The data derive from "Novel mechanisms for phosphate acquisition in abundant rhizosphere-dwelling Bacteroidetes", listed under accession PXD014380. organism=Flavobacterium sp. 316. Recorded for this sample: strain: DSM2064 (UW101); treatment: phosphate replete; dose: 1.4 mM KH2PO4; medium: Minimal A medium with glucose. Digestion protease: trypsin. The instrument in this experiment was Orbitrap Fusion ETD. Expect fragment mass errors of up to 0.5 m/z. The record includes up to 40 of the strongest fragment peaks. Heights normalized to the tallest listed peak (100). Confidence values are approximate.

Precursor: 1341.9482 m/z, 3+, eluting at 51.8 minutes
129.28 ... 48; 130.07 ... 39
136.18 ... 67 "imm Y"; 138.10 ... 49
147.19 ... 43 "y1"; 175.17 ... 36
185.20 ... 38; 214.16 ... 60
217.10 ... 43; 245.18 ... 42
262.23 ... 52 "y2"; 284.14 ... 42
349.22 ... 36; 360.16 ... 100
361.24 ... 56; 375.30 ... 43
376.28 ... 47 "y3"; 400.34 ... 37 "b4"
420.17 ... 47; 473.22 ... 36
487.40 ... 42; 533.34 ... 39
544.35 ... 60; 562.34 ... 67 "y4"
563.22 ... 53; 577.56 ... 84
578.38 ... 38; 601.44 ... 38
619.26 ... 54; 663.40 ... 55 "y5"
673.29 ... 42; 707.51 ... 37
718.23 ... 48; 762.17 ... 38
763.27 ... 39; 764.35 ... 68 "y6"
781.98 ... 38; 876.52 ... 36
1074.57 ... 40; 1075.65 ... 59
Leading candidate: ITQGYQAILYQDDNFGGASTVINSDNSC(+57.02)LNTTWNDK
Confidence in the match: 90%
Modifications: carbamidomethylation on C28
Calculated mass: 4022.8229 Da
Precursor error: -0.0 ppm
Intensity explained: 23%
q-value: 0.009
Precursor neutral mass: 4022.823 Da